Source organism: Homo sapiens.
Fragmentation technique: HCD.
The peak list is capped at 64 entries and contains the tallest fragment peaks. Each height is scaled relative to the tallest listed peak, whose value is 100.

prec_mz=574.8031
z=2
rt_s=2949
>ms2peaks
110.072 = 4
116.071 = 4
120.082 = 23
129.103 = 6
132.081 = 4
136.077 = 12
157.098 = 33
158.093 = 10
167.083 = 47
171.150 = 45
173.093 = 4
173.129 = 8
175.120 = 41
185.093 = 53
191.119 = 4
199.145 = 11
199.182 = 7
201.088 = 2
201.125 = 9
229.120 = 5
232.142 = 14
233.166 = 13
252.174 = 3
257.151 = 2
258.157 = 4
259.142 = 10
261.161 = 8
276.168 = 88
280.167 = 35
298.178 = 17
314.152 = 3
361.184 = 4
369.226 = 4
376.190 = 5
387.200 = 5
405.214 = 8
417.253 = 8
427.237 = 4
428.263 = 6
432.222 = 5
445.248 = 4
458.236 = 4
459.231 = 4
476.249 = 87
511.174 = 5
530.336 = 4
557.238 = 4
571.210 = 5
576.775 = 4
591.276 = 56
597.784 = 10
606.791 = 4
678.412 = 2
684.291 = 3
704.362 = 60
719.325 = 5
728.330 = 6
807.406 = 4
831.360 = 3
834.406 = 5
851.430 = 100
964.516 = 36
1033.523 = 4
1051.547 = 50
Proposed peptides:
  PSIFLDAETR, probability 99%
Modified residues: none | Formula: C51H81N13O17 | Theoretical neutral mass: 1147.5873 Da | Error: +3.7 ppm | From protein: Propionyl-CoA carboxylase alpha chain, mitochondrial (PCCA, P05165) | Location: 304-313 | Protein's organism: Homo sapiens | Measured neutral mass: 1147.592 Da | Order not shown by the fragments: none
Identified fragments:
* 120.082 = F immonium
* 157.098 = a2
* 158.093 = y1-NH3
* 167.083 = b2-H2O
* 173.093 = int(AE-CO)
* 173.129 = int(SI-CO)
* 175.120 = y1
* 185.093 = b2
* 201.088 = int(AE)
* 201.125 = int(SI)
* 229.120 = int(LD)
* 233.166 = int(IF-CO)
* 258.157 = y2-H2O
* 259.142 = y2-NH3
* 261.161 = int(IF)
* 276.168 = y2
* 280.167 = b3-H2O
* 298.178 = b3
* 376.190 = int(FLD)
* 387.200 = y3-H2O
* 405.214 = y3
* 417.253 = a4
* 427.237 = b4-H2O
* 445.248 = b4
* 458.236 = y4-H2O
* 476.249 = y4
* 591.276 = y5
* 704.362 = y6
* 834.406 = y7-NH3
* 851.430 = y7
* 964.516 = y8
* 1051.547 = y9